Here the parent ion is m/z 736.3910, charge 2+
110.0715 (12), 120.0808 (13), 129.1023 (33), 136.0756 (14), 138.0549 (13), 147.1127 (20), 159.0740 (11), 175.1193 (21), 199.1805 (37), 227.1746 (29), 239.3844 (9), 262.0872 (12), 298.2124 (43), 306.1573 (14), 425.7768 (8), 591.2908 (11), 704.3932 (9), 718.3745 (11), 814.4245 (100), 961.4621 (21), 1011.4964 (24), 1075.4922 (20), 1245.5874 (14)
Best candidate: LIAVNM[+15.9949]PNPTVMR - 99%
Mass error: -0.8 ppm
Explained intensity: 69%
Species: Bacillus atrophaeus
Order not shown by the fragments: P7-V11
Peak assignments: 175.1193 (y1+); 199.1805 (a2+); 227.1746 (b2+); 262.0872 (int NM[+15.9949]); 298.2124 (b3+); 306.1573 (y2+); 704.3932 (prec-CH4SO++); 814.4245 (y7+); 961.4621 (y8+); 1011.4964 (y9-CH4SO+); 1075.4922 (y9+); 1245.5874 (y11+)

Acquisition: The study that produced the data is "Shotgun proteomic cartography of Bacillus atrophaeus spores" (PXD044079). The sample derives from Bacillus atrophaeus ATCC 9372. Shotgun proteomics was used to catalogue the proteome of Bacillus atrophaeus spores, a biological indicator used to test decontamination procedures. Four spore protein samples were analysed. The sample: strain: ATCC 9372; material: spores; extract: SDS-PAGE single band, trypsin digest. Protease: trypsin. The instrument in this experiment was Q Exactive HF.